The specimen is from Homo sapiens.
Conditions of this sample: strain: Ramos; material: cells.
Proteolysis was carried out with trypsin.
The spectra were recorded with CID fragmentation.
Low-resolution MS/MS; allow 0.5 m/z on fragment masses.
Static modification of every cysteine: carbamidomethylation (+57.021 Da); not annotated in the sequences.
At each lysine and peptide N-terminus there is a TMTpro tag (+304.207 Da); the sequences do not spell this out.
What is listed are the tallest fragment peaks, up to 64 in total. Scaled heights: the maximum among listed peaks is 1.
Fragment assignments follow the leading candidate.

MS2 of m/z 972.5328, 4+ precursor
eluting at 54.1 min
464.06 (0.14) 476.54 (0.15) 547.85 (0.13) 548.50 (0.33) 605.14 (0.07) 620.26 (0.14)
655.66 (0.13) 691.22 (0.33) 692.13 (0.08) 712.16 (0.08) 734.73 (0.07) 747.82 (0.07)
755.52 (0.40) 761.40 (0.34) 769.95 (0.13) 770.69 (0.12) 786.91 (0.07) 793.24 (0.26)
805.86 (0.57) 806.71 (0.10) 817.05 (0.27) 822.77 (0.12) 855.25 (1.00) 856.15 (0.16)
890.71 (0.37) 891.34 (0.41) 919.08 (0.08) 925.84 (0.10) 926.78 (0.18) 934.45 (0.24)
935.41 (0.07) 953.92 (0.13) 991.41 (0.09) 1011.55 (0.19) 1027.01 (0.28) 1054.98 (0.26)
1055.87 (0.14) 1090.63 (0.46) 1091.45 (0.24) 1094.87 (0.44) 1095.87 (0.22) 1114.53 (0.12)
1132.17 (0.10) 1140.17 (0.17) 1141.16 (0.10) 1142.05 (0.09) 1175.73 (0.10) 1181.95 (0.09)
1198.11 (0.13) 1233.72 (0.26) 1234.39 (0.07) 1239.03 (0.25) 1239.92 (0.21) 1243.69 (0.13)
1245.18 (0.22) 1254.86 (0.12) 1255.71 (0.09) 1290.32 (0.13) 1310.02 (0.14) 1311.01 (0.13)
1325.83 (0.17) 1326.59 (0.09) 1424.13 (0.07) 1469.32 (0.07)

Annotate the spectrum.
464.06 = y6++, 476.54 = b3++, 548.50 = y2+, 605.14 = b6++, 620.26 = y10++, 655.66 = y11++ or y18+++, 691.22 = b8++, 712.16 = y12++, 734.73 = b9++, 747.82 = y13++, 805.86 = b11++, 855.25 = b12++, 890.71 = b13++, 926.78 = y6+, 934.45 = b14++, 991.41 = b16++, 1011.55 = y19++, 1027.01 = b17++, 1054.98 = y20++, 1094.87 = y8+, 1095.87 = y8+ M+1, 1181.95 = y9+, 1198.11 = b20++, 1239.03 = y10+, 1239.92 = y10+ M+1, 1310.02 = y11+, 1311.01 = y11+ M+1

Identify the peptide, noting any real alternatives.
KVDEGAGDSAAVASGGAQTLALAGSPAPSGHPK, confident, 99%